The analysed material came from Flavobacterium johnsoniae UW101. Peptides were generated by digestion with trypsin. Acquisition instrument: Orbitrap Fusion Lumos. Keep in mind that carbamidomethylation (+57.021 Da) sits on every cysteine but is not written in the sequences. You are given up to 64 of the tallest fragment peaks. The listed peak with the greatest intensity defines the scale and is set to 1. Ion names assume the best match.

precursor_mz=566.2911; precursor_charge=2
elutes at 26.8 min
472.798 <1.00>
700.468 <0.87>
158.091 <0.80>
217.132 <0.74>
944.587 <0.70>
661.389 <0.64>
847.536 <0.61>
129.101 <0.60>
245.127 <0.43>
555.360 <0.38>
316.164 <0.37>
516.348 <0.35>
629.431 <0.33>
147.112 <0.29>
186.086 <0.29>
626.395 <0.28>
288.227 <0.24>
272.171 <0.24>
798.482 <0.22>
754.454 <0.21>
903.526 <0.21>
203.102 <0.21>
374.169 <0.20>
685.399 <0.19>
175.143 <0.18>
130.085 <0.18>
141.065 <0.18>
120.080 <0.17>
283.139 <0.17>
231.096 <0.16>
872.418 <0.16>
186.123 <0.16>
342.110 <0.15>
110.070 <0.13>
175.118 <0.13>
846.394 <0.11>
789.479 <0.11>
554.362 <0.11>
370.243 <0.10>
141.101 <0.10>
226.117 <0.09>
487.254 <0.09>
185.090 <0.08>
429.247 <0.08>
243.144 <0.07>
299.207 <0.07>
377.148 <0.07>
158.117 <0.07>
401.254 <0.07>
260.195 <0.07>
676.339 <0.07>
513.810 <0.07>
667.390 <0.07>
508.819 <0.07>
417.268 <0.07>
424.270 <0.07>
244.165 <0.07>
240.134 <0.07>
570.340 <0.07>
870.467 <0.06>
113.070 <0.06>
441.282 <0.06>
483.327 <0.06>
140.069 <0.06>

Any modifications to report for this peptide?
Yes, the following: oxidation on M3.

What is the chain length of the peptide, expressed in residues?
Number of residues: 10.

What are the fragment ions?
175.118 [y_1], 272.171 [y_2], 555.360 [y_5], 626.395 [y_6], 754.454 [y_7], 231.096 [b_2], 158.091 [y_1-NH3], 203.102 [a_2]

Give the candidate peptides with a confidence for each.
ETM(+15.99)QAGLLPR, 99%

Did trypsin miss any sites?
No site was missed.

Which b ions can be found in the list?
b2.

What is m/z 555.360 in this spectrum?
The ion at m/z 555.360 is y_5, corresponding to the last 5 residues (GLLPR), charge 1+.

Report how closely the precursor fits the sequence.
Calc. m/z 566.2950, error -6.8 ppm.